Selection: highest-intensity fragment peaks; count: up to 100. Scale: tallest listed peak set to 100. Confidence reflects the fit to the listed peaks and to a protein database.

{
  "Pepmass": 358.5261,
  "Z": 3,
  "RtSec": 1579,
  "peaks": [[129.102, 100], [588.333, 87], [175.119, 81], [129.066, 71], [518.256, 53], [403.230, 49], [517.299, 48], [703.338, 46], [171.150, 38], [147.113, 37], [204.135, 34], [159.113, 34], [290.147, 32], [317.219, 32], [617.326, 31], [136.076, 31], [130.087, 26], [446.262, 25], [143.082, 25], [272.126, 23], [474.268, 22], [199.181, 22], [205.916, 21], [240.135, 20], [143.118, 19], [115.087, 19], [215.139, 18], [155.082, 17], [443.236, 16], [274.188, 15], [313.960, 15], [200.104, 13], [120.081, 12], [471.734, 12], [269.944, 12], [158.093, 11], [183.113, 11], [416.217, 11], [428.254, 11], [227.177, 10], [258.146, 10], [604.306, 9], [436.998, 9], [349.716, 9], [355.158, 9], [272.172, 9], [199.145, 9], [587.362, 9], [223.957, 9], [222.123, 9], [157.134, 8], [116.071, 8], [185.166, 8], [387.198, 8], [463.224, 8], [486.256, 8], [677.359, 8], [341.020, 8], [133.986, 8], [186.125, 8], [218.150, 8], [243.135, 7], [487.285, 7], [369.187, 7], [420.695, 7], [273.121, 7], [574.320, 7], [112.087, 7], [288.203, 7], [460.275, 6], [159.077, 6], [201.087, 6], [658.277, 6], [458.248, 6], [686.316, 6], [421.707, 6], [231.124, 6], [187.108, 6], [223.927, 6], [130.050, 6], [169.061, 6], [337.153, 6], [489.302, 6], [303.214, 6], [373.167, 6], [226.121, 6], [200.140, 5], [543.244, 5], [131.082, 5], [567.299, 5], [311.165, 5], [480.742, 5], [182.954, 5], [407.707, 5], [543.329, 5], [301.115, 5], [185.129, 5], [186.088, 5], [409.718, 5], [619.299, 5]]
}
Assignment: LEKDNALDR
Match confidence: firm, 99%
Runners-up: none found
Modifications: none
Explained intensity: 20%
Neutral mass: 1072.556 Da
Residues the ladder does not order: none
Annotation: 112.087 (Imm-R-NH3); 158.093 (y1-NH3); 175.119 (y1); 215.139 (a2); 243.135 (b2); 273.121 (y2-NH3); 290.147 (y2); 403.230 (y3); 407.707 (y7-NH3^2+); 416.217 (y7^2+); 471.734 (y8-H2O^2+); 474.268 (y4); 480.742 (y8^2+); 486.256 (b4); 686.316 (y6-NH3); 703.338 (y6)

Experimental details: The sample was taken from Bombyx mori. Sample details: material: whole animal; time: pupa, day 3 post-pupation; stage: pupa. Digestion protease: trypsin. The fragmentation method was HCD, and the measurements were made on Orbitrap Exploris 480.